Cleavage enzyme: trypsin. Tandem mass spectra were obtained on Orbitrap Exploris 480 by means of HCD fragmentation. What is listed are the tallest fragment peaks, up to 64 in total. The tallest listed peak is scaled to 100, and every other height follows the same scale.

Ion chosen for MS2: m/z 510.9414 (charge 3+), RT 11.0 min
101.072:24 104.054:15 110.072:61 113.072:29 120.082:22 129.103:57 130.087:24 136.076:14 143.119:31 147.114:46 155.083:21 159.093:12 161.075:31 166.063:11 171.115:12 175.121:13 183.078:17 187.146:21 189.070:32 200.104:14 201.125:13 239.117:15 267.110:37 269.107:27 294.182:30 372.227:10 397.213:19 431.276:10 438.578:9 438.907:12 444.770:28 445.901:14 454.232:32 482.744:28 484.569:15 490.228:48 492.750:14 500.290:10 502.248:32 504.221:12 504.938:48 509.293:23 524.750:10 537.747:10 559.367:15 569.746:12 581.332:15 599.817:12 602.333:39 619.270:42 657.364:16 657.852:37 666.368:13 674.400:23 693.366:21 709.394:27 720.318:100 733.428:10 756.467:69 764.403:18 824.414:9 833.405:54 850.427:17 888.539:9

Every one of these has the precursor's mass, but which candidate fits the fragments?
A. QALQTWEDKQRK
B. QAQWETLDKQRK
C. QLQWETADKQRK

Option B.

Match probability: 0.99
Fragment annotation: 101.072: a1, 129.103: y1-H2O, 130.087: y1-NH3, 147.114: y1, 159.093: imm W, 183.078: b2-NH3, 200.104: b2, 431.276: y3, 444.770: y7++, 500.290: y8-H2O++, 504.938: precursor-H2O+++, 509.293: y8++, 559.367: y4, 602.333: y9++, 657.364: y5-NH3, 657.852: y10-NH3++, 666.368: y10++, 674.400: y5, 693.366: y11-NH3++, 888.539: y7
Probably co-isolated: GMLTEGEER (2+, m/z 511.24): 175.121: y1, 189.070: b2, 490.228: y4, 619.270: y5, 720.318: y6, 833.405: y7